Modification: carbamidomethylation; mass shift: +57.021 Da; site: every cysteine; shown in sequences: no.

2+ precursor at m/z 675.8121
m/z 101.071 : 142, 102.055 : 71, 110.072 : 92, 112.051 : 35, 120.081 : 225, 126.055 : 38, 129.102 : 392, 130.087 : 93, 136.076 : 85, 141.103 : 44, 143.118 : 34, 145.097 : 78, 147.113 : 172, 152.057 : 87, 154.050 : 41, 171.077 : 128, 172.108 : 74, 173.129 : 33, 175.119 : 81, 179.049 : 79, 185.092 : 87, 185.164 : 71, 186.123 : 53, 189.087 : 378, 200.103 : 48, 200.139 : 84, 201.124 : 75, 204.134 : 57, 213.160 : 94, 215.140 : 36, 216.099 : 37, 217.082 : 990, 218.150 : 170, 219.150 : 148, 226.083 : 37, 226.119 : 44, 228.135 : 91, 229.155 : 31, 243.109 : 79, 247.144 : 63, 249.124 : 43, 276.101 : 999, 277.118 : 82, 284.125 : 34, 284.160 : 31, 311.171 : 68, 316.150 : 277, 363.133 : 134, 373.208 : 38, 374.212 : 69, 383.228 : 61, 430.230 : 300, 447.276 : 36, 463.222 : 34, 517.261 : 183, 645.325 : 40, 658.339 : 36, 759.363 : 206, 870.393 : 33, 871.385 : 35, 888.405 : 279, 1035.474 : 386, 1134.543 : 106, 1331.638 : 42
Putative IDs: {"SEVFENQSPDAK": "confident, 99%"}
Modified residues: none
Mass error: -0.2 ppm
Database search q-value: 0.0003
From protein: Chromogranin-A (Chga, P26339)
Protein positions: 125-136
Taxon: Mus musculus
Residues the ladder does not order: S1-E2, P9-D10
Peak labels: [(101.071, "immonium Q"), (102.055, "immonium E"), (120.081, "immonium F"), (129.102, "y1-18"), (130.087, "y1-17"), (147.113, "y1"), (185.092, "SP internal"), (189.087, "a2"), (200.139, "y2-18"), (201.124, "y2-17"), (216.099, "QS internal"), (217.082, "b2"), (218.150, "y2"), (219.150, "VF-28 internal"), (243.109, "NQ internal"), (247.144, "VF internal"), (249.124, "FE-28 internal"), (277.118, "FE internal"), (284.125, "PDA internal"), (316.150, "b3"), (430.230, "y4"), (463.222, "b4"), (517.261, "y5"), (645.325, "y6"), (759.363, "y7"), (870.393, "y8-18"), (871.385, "y8-17"), (888.405, "y8"), (1035.474, "y9"), (1134.543, "y10")]

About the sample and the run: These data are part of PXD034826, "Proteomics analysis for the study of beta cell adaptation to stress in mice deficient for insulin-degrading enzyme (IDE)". Organism: Mus musculus. Experimental condition: strain: NOD; material: pancreatic islets. Proteins were proteolysed with trypsin. Spectrometer: timsTOF. Multiply charged fragments may be listed at their singly charged m/z, since the data were charge-deconvoluted.